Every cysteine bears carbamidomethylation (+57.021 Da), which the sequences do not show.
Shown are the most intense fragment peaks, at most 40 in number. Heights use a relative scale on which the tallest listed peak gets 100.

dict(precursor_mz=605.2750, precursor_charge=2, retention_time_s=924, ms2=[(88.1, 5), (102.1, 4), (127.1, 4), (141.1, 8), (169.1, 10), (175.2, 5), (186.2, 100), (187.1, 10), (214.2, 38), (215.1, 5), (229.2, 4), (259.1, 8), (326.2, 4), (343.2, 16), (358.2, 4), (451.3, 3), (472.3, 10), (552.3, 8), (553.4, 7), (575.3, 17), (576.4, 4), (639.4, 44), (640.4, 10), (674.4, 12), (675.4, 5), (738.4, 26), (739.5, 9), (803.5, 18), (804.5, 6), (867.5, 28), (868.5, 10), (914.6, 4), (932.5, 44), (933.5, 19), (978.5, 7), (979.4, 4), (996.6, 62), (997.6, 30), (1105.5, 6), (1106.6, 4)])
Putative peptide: NVEEVSTM(+15.99)ER
Chance of being right: 0.99
Elemental formula: C47H80N14O21S | Monoisotopic mass: 1208.5343 Da | Mass error: +0.9 ppm | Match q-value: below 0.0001 | Source protein: Thioredoxin domain-containing protein (TGME49_201800, A0A125YM53) | Location: 115-124 | Species: Toxoplasma gondii | Precursor neutral mass: 1208.535 Da | Order not fixed by the main ion series: N1-V2, M8-E9
Annotated peaks:
- 175.2: y1
- 186.2: a2
- 214.2: b2
- 326.2: b3-NH3
- 343.2: b3
- 451.3: y3
- 472.3: b4
- 552.3: y4
- 639.4: y5
- 738.4: y6
- 739.5: y6 isotope
- 867.5: y7
- 868.5: y7 isotope
- 978.5: y8-H2O
- 996.6: y8
- 997.6: y8 isotope

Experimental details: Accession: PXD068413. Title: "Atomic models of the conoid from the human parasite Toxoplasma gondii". Sampled organism(s): Toxoplasma gondii. The protease used was trypsin. Mass spectrometer used: Orbitrap Eclipse. Fragment masses are of low resolution, good to about 0.5 m/z.